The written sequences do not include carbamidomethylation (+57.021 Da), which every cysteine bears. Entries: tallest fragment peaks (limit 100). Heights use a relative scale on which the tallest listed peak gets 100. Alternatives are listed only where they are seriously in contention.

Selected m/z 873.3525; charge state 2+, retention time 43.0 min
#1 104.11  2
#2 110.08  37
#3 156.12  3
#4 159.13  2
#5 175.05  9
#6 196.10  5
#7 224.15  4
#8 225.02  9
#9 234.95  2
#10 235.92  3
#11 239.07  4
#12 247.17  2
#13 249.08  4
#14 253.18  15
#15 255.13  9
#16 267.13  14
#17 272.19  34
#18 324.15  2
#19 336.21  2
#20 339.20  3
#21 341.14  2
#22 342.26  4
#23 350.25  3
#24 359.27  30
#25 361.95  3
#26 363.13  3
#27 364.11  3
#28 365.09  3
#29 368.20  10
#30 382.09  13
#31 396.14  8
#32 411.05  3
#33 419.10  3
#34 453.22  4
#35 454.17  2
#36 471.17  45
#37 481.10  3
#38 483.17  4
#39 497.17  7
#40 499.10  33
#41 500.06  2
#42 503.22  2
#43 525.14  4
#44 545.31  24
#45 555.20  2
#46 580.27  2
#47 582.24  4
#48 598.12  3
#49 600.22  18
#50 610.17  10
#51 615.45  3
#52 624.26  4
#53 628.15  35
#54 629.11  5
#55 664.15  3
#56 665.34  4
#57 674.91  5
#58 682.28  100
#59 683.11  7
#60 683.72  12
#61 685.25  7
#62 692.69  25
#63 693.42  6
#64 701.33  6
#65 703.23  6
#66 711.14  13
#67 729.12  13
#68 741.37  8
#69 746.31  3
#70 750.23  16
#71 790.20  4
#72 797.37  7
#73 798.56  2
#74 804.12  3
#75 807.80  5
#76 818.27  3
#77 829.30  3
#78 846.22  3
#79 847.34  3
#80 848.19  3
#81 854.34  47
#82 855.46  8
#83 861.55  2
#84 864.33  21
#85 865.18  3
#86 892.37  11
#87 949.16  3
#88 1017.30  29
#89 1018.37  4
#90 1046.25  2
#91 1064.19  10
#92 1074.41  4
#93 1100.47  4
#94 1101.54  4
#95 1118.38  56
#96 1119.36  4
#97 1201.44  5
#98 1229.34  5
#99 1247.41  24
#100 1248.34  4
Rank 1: MDDHETYGDHWSPR 99%
Chemical formula: C74H100N22O26S
Calculated mass: 1744.6900 Da
Error: +0.3 ppm
Share of listed intensity explained: 76%
Bonds covered: 12 of 13
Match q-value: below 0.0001
Measured neutral mass: 1744.690 Da
Peak annotations: 682.28 = y5, 1118.38 = y9, 854.34 = y7, 471.17 = a4, 110.08 = immonium H, 628.15 = b5, 272.19 = y2, 499.10 = b4, 359.27 = y3, 1017.30 = y8, 692.69 = y11^2, 1247.41 = y10, 545.31 = y4, 864.33 = prec-H2O^2, 600.22 = a5, 750.23 = y12^2, 729.12 = b6, 711.14 = b6-H2O, 683.72 = y11-H2O^2, 892.37 = b7, 1064.19 = b9, 610.17 = b5-H2O, 255.13 = y2-NH3, 175.05 = y1, 741.37 = y12-H2O^2, 855.46 = y7+i, 797.37 = y6, 683.11 = y5+i, 701.33 = a6, 1201.44 = b10, 629.11 = b5+i, 665.34 = y5-NH3, 1100.47 = y9-H2O, 1119.36 = y9+i, 1248.34 = y10+i, 1018.37 = y8+i, 361.95 = b3, 481.10 = b4-H2O, 949.16 = b8, 341.14 = y3-H2O, 247.17 = b2, 500.06 = b4+i, 798.56 = y6+i, 1046.25 = b9-H2O, 159.13 = immonium W

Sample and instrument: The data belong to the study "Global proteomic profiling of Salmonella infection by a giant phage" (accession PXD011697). This sample is of Salmonella phage SPN3US origin. The enzyme used for digestion was trypsin. Acquisition was done on Orbitrap Fusion Lumos. Fragment m/z values are accurate only to about 0.5.